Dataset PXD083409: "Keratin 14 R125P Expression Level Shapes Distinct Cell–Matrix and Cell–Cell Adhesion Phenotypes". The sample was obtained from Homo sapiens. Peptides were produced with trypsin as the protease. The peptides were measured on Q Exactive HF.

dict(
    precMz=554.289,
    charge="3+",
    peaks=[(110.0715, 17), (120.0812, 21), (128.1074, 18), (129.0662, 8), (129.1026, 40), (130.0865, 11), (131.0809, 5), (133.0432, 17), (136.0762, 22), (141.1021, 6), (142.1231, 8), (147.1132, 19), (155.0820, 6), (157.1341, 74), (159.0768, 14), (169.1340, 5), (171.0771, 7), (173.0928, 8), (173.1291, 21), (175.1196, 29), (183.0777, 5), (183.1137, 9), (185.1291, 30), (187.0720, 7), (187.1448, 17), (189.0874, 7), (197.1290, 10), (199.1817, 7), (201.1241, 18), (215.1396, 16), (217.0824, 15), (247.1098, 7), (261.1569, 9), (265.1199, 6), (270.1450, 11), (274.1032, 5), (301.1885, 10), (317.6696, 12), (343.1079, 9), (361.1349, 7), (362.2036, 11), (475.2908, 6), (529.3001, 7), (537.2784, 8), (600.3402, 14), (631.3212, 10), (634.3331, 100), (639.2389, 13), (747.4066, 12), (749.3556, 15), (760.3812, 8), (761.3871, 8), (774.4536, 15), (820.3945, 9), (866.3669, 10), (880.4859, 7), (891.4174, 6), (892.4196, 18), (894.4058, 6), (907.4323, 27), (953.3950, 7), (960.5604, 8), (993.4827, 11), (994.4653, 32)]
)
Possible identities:
1) ALTDADNSVNK(cam)LTNK (prob. 75%)
Peak labels: 129.1026 y1-18, 130.0865 y1-17, 131.0809 y2(2+), 147.1132 y1, 157.1341 a2, 173.0928 y3-17(2+), 185.1291 b2, 261.1569 y2, 362.2036 y3, 475.2908 y4, 749.3556 b14-17(2+), 774.4536 y6, 960.5604 y8